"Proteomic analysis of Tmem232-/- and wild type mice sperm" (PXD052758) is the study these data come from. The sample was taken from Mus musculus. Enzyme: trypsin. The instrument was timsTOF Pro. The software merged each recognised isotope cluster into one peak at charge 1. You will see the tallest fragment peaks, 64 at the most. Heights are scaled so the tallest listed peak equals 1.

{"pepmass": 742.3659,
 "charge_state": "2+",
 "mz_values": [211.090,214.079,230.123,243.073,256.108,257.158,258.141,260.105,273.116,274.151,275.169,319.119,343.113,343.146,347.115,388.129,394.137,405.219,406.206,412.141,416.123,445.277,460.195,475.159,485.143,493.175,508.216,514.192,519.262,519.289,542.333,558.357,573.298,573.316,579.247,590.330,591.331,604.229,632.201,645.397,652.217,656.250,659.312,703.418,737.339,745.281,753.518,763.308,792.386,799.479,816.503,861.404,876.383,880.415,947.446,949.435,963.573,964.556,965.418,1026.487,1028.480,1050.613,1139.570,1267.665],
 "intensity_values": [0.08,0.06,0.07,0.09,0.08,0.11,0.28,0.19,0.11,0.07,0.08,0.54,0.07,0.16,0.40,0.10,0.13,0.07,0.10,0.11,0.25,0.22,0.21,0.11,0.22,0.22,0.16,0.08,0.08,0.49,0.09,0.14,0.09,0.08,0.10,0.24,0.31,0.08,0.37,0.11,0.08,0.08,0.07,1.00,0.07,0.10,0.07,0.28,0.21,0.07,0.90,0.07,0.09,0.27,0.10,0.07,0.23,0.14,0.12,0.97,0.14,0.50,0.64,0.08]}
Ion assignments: 275.169: y2+, 406.206: y3+, 519.289: y4+, 590.330: y5+, 703.418: y6+, 816.503: y7+, 963.573: y8+, 1050.613: y9+, 1267.665: y11+, 258.141: y2-NH3+, 573.298: y5-NH3+, 799.479: y7-NH3+, 416.123: b4-H2O+, 763.308: b7-H2O+, 876.383: b8-H2O+, 947.446: b9-H2O+
Call: ESGC[Carbamidomethyl]SFLLALMQK
How sure: 0.99
Alternatives: -
Modifications: carbamidomethylation on C4 | Precursor error: -2.6 ppm | Matched intensity: 37% | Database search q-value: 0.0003 | Protein match: Calpain-1 catalytic subunit (Capn1, O35350) | Taxon: Mus musculus | Precursor neutral mass: 1482.717 Da